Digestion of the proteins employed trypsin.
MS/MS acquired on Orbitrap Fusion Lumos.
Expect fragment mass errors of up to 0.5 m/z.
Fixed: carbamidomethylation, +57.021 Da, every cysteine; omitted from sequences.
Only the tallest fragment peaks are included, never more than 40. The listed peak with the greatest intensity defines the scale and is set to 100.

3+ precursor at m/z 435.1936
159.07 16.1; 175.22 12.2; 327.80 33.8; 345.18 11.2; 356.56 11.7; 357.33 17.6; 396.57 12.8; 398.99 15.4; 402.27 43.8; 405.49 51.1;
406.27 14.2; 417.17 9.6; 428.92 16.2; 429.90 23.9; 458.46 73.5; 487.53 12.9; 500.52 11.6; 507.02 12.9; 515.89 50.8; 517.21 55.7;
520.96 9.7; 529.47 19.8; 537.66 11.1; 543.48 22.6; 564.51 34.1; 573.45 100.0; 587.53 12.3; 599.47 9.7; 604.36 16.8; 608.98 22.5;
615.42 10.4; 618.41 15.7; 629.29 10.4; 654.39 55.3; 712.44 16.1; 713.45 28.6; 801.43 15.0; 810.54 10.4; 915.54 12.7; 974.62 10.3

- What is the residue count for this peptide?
  Number of residues: 13.

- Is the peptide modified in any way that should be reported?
  No, there is none to report.

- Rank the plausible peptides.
  SADDGGFHDGVAR
Est. probability: 99%

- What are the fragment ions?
  175.22 y(1) | 345.18 y(3) | 402.27 y(4) | 517.21 y(5) | 654.39 y(6) | 327.80 y(6)^2 | 801.43 y(7) | 429.90 y(8)^2 | 915.54 y(9) | 458.46 y(9)^2 | 515.89 y(10)^2 | 573.45 y(11)^2 | 608.98 y(12)^2 | 159.07 b(2) | 520.96 b(11)-H2O^2